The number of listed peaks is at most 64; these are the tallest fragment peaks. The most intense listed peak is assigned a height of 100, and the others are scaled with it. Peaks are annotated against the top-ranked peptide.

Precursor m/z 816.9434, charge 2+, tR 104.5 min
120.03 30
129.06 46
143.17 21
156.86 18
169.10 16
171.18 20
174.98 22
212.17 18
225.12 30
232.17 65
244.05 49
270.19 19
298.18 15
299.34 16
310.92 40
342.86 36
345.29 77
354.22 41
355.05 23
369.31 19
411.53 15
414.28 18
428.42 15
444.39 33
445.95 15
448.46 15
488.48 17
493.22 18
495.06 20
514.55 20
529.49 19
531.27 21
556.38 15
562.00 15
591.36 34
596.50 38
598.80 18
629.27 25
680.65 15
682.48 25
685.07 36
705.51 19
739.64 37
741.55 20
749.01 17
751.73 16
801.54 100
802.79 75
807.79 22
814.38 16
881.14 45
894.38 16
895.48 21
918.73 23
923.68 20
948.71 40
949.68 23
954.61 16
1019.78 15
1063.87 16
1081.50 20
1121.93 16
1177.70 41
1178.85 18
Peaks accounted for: 232.17: y2, 345.29: y3, 444.39: y4, 591.36: y5, 801.54: y7, 948.71: y8, 1177.70: y11, 682.48: y13++, 270.19: b3, 814.38: b9-H2O, 129.06: a2, 299.34: a4, 120.03: Imm-F, 949.68: y8 isotope, 1178.85: y11 isotope
Best hit: GVLGEGGDFPLFVLGR
Chance of being right: 0.99
Mods: none | Calculated monoisotopic mass: 1631.8671 Da | Mass error: +3.1 ppm | Explained intensity: 34% | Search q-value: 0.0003 | Observed mass: 1631.872 Da

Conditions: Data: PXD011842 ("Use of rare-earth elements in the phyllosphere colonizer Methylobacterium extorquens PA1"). Taxon: Methylorubrum extorquens PA1. Experimental condition: strain: PA1; material: bacterial cells. The peptides result from digestion with trypsin. For these measurements the instrument was Orbitrap Fusion and fragmentation was done by HCD. Fragments were measured at unit resolution, so match them within 0.5 m/z.